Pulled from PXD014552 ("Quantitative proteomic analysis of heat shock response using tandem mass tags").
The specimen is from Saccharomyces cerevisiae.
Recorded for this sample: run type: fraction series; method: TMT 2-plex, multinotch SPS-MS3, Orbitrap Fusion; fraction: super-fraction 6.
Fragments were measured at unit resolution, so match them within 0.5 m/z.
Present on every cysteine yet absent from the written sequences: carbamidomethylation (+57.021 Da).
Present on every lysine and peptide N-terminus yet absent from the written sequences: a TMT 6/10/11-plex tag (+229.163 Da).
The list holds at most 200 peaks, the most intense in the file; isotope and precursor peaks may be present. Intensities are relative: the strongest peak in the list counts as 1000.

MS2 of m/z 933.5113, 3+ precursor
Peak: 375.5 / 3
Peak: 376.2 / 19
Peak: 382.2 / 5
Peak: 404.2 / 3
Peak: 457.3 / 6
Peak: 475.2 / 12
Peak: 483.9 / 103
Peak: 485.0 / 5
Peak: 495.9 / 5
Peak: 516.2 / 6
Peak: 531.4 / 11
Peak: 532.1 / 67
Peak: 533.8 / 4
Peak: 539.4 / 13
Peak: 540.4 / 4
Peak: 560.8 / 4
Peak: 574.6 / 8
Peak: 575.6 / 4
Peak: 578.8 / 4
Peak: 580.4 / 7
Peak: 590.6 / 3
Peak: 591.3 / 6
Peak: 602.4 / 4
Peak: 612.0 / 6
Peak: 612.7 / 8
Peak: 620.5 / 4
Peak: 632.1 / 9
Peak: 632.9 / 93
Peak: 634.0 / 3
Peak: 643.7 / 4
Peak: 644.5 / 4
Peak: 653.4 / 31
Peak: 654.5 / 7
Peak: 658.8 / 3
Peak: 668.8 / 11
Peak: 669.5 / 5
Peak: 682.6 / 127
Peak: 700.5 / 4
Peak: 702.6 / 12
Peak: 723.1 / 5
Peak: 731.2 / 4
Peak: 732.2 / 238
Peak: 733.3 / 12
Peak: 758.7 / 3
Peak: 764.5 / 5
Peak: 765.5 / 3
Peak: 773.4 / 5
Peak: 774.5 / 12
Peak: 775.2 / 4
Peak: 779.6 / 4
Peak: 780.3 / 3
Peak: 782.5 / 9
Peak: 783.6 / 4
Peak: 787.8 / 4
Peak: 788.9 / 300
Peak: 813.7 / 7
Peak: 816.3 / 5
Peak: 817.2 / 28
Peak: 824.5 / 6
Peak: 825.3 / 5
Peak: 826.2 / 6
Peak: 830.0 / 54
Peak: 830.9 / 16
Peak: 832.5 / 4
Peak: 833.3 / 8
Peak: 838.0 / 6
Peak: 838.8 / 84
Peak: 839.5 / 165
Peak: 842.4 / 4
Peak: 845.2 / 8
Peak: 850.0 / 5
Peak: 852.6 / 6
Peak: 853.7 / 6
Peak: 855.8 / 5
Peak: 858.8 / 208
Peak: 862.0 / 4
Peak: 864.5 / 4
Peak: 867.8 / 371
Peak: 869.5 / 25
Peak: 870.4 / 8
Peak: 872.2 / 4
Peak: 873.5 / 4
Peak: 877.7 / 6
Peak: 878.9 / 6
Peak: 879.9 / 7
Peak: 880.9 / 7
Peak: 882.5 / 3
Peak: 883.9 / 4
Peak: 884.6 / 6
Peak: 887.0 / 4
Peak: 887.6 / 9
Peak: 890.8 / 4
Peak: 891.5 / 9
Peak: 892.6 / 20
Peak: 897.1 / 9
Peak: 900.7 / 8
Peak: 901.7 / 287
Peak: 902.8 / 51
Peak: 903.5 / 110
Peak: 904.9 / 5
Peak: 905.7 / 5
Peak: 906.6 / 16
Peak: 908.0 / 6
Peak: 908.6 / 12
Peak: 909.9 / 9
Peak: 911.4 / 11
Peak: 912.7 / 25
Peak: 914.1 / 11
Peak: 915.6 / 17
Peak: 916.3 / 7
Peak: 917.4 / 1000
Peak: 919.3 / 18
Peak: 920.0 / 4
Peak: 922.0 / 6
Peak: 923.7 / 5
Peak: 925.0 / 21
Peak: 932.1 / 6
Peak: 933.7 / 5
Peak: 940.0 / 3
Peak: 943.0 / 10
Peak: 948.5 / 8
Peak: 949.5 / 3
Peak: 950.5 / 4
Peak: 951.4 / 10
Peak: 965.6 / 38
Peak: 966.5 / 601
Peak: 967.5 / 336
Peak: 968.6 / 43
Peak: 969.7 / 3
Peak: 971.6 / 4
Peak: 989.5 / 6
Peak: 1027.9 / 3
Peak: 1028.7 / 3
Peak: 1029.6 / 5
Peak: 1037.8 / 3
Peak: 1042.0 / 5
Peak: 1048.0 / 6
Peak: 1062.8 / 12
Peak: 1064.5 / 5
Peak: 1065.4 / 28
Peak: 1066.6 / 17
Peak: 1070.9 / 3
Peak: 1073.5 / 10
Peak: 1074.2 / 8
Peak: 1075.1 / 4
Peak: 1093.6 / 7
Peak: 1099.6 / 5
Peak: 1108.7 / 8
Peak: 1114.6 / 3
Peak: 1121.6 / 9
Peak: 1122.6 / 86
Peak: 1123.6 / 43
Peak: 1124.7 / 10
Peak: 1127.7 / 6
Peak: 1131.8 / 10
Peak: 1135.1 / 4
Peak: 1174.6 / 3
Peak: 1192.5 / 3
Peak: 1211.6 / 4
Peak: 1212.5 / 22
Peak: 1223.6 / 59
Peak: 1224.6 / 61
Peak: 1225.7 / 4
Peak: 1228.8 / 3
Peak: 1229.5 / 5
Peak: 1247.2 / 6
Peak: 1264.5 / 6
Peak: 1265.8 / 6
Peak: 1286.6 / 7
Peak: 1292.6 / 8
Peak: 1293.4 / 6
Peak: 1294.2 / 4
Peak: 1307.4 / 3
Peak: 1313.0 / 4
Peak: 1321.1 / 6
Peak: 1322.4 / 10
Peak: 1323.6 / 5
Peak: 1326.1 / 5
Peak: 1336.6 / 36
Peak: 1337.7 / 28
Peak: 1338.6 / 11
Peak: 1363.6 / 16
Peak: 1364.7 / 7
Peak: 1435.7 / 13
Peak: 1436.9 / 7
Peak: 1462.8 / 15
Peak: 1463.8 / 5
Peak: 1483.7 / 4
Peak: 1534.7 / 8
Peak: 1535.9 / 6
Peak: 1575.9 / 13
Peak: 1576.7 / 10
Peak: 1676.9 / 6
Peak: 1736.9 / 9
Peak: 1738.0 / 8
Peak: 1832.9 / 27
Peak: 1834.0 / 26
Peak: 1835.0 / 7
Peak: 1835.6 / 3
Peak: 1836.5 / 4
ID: KCSLDSDVVITGVPSENYK (0.99)
Elemental formula: C114[13C]12H207N26[15N]3O39S
Error: -0.7 ppm
Protein: Methylenetetrahydrofolate dehydrogenase [NAD(+)] (MTD1, Q02046)
Protein positions: 241-259
Measured neutral mass: 2797.512 Da
Peak assignments: 483.9 is y6²⁺, 632.9 is b7²⁺, 653.4 is y3, 654.5 is y3+i, 682.6 is b8²⁺, 732.2 is b9²⁺, 788.9 is b10²⁺, 830.0 is b11-H2O²⁺, 838.8 is b11²⁺, 858.8 is b12-H2O²⁺ or b12-NH3²⁺, 867.8 is b12²⁺, 869.5 is y5, 870.4 is y5+i, 917.4 is b13²⁺, 965.6 is b14²⁺, 966.5 is y6, 967.5 is y6+i, 1065.4 is y7, 1066.6 is y7+i, 1122.6 is y8, 1123.6 is y8+i, 1223.6 is y9, 1336.6 is y10, 1337.7 is y10+i, 1832.9 is b13